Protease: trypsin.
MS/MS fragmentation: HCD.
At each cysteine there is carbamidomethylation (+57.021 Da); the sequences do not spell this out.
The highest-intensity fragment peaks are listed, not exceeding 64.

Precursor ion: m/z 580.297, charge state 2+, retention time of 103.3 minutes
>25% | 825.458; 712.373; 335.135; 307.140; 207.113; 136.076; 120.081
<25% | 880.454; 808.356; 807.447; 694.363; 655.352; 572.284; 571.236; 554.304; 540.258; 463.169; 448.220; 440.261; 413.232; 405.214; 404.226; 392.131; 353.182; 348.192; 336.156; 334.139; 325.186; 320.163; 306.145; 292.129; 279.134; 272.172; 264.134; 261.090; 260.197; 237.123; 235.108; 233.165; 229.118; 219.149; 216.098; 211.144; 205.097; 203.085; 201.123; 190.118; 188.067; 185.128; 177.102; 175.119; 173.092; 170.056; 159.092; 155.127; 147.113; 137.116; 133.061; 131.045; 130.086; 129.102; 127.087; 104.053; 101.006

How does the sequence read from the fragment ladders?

From precursor m/z 580.297 and charge 2+, the neutral mass comes to 1158.579 Da.

y series from the C-terminal end, starting value H2O + H+ (19.018):
y1 175.119: +156.101 = R
y2 272.172: +97.053 = P
y4 440.261: +168.089 = a gap that fits A + P (order open)
y5 554.304: +114.043 = N
y6 655.352: +101.048 = T
y7 712.373: +57.021 = G
y8 825.458: +113.085 = L/I
From the last y ion to the whole peptide (MH+): 334.13 = residues left unassigned

The b-ion series, read from the N-terminus, with a start of 1.007 (one proton):
b1 131.045: +130.038 = S with the terminal +43.01
b2 188.067: +57.022 = G
b3 335.135: +147.068 = F
b4 448.220: +113.085 = L/I

That gives [Carbamyl]-SGFLGTN[168.089 Da]PR; these steps do not settle the rest. Leu and Ile weigh the same, so both are written L.

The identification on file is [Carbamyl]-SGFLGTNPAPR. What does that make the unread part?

PA accounts for the 168.089 gap (calc. 168.090).
The peptide's calculated mass is 1158.578 Da.

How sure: 99%
Annotated peaks: 120.081 is imm. F, 131.045 is b1, 170.056 is b2-H2O, 175.119 is y1, 177.102 is int. GF-CO, 188.067 is b2, 205.097 is int. GF, 216.098 is int. TN, 272.172 is y2, 307.140 is a3, 335.135 is b3, 404.226 is y8-H2O²⁺, 413.232 is y8²⁺, 440.261 is y4, 448.220 is b4, 554.304 is y5, 655.352 is y6, 694.363 is y7-H2O, 712.373 is y7, 807.447 is y8-H2O, 825.458 is y8